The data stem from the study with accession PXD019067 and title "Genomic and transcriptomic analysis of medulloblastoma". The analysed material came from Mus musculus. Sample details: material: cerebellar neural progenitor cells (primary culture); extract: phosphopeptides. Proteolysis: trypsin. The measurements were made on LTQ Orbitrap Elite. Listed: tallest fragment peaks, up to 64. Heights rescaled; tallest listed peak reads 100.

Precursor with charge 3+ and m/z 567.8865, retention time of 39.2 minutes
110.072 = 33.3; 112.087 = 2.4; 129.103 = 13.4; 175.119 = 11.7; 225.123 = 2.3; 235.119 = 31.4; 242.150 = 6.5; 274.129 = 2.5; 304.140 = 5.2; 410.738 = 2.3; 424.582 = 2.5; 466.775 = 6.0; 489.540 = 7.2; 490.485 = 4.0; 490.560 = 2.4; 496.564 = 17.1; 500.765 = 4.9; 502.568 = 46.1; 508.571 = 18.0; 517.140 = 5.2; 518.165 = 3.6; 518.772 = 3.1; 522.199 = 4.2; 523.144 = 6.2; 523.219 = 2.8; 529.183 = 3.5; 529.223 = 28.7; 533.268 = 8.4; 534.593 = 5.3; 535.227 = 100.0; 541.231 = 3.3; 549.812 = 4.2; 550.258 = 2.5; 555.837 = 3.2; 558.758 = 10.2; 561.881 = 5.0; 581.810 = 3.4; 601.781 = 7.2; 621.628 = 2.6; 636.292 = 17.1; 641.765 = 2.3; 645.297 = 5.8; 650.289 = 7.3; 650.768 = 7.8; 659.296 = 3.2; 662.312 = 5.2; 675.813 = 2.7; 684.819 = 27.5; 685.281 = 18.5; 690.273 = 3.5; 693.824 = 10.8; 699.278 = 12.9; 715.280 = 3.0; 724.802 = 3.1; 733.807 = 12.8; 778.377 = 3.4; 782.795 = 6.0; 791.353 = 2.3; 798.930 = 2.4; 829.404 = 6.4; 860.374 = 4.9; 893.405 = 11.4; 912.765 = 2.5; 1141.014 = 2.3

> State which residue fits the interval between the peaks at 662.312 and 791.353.
A gap of 129.041 fits glutamate (E), residue mass 129.043.

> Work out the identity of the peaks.
ion	m/z
y1	175.119
y4	533.268
y5	662.312
y6	791.353
y9^2	650.768
y11^2	782.795
y11^3	522.199
b2	235.119
y7-98	860.374
y9-98^2	601.781
y9-18^2	641.765
y10-98^2	685.281
y11-98^2	733.807
b3-98	304.140
b11-98^2	715.280
prec-98^3	535.227
prec-18^3	561.881
immonium H	110.072
immonium R-17	112.087

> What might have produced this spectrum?
HPS[Phospho]WRS[Phospho]EETQER
Confidence in the match: 99%